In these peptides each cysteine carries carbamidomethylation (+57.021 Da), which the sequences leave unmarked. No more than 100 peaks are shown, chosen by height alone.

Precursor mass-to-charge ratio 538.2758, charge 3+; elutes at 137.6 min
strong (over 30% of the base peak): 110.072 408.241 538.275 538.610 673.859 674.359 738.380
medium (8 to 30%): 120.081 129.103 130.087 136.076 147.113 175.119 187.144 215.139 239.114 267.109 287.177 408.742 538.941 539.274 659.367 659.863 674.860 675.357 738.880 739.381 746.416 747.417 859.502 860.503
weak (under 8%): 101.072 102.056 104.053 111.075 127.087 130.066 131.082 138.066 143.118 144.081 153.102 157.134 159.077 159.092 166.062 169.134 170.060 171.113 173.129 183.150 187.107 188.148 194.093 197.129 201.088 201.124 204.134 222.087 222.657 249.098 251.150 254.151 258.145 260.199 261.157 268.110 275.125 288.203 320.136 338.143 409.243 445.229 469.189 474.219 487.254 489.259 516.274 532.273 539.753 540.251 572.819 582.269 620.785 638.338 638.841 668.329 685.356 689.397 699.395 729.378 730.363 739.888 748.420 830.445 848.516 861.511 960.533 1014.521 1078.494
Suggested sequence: HEAMITDLEERLR
Conf.: 0.99
Alternatives: none
Cleavages seen: 10 of 12
Marked peaks: 175.119 [y(1)], 288.203 [y(2)], 222.657 [y(3)^2+], 287.177 [y(4)^2+], 408.241 [y(6)^2+], 516.274 [y(8)^2+], 572.819 [y(9)^2+], 638.338 [y(10)^2+], 673.859 [y(11)^2+], 738.380 [y(12)^2+], 267.109 [b(2)], 338.143 [b(3)], 469.189 [b(4)], 582.269 [b(5)], 685.356 [y(5)-17], 1014.521 [y(8)-17], 729.378 [y(12)-18^2+], 249.098 [b(2)-18], 320.136 [b(3)-18], 239.114 [a(2)], 532.273 [prec-18^3+], 538.275 [prec^3+], 187.144 [int. IT-28], 197.129 [int. IT-18], 201.088 [int. EA], 215.139 [int. IT], 102.056 [imm E], 104.053 [imm M], 110.072 [imm H], 111.075 [imm H iso1], 188.148 [int. IT-28 iso1], 268.110 [b(2) iso1], 408.742 [y(6)^2+ iso1], 409.243 [y(6)^2+ iso2], 538.610 [prec^3+ iso1], 538.941 [prec^3+ iso2], 539.274 [prec^3+ iso3], 638.841 [y(10)^2+ iso1], 674.359 [y(11)^2+ iso1], 674.860 [y(11)^2+ iso2], 675.357 [y(11)^2+ iso3], 738.880 [y(12)^2+ iso1], 739.381 [y(12)^2+ iso2], 739.888 [y(12)^2+ iso3]

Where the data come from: The sample is from Homo sapiens. Recorded for this sample: material: cells; extract: HLA class I bound peptides (immunoprecipitation); fraction: SCX fraction 3. Fragmentation = HCD.